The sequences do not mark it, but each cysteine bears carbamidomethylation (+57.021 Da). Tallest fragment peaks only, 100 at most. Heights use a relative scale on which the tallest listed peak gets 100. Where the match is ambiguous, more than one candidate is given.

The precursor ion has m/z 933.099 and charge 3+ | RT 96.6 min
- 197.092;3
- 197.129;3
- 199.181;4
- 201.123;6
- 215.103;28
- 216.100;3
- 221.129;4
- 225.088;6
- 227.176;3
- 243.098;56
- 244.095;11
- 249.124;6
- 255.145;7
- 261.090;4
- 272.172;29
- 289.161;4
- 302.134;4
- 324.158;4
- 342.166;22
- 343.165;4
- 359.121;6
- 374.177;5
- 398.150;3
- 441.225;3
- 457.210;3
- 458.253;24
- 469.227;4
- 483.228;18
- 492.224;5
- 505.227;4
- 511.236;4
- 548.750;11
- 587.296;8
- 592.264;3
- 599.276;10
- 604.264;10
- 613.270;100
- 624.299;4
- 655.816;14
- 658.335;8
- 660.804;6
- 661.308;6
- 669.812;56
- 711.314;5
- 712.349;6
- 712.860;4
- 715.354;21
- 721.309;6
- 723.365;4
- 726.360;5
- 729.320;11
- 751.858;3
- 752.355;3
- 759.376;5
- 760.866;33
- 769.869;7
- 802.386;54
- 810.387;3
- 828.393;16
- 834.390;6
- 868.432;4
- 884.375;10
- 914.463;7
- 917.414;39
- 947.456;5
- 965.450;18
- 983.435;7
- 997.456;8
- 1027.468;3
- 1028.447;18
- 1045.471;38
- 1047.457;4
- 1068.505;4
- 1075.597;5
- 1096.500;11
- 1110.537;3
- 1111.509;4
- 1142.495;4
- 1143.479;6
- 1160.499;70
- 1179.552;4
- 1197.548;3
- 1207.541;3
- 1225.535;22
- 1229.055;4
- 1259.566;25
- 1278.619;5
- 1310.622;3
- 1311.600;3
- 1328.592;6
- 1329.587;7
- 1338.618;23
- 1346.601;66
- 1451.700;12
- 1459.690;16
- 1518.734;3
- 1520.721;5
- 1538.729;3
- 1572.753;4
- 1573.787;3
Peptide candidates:
  (ac)-AEVYSHVHMELISVDQDSGAEWPR | high
Calculated mass: 2796.2813 Da
Observed mass: 2796.275 Da
Identified fragments:
* 272.172 = y2
* 458.253 = y3
* 587.296 = y4
* 658.335 = y5
* 715.354 = y6
* 802.386 = y7
* 917.414 = y8
* 1045.471 = y9
* 1160.499 = y10
* 1259.566 = y11
* 1346.601 = y12
* 1459.690 = y13
* 1572.753 = y14
* 243.098 = b2
* 342.166 = b3
* 505.227 = b4
* 592.264 = b5
* 729.320 = b6
* 828.393 = b7
* 965.450 = b8
* 483.228 = b8 2+
* 1096.500 = b9
* 548.750 = b9 2+
* 1225.535 = b10
* 613.270 = b10 2+
* 1338.618 = b11
* 669.812 = b11 2+
* 1451.700 = b12
* 726.360 = b12 2+
* 1538.729 = b13
* 769.869 = b13 2+
* 255.145 = y2-NH3
* 441.225 = y3-NH3
* 1027.468 = y9-H2O
* 1028.447 = y9-NH3
* 1142.495 = y10-H2O
* 1143.479 = y10-NH3
* 1328.592 = y12-H2O
* 1329.587 = y12-NH3
* 225.088 = b2-H2O
* 324.158 = b3-H2O
* 711.314 = b6-H2O
* 810.387 = b7-H2O
* 604.264 = b10-H2O 2+
* 660.804 = b11-H2O 2+
* 1520.721 = b13-H2O
* 760.866 = b13-H2O 2+
* 215.103 = a2
* 1310.622 = a11
* 199.181 = int LI-CO
* 201.123 = int IS
* 216.100 = int SGA
* 227.176 = int LI
* 244.095 = int DQ
* 261.090 = int ME
* 302.134 = int SVD
* 343.165 = int VDQ
* 359.121 = int DQD
* 374.177 = int MEL
* 398.150 = int HME
* 511.236 = int HMEL
* 661.308 = b11-H2O 2+ 13C

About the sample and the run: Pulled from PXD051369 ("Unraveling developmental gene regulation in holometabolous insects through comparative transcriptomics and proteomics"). The sample was obtained from Bombyx mori. Conditions of this sample: material: whole animal; time: egg, freshly laid (white); stage: egg. The protein sample was treated with trypsin for digestion. Measured on Orbitrap Exploris 480 (HCD).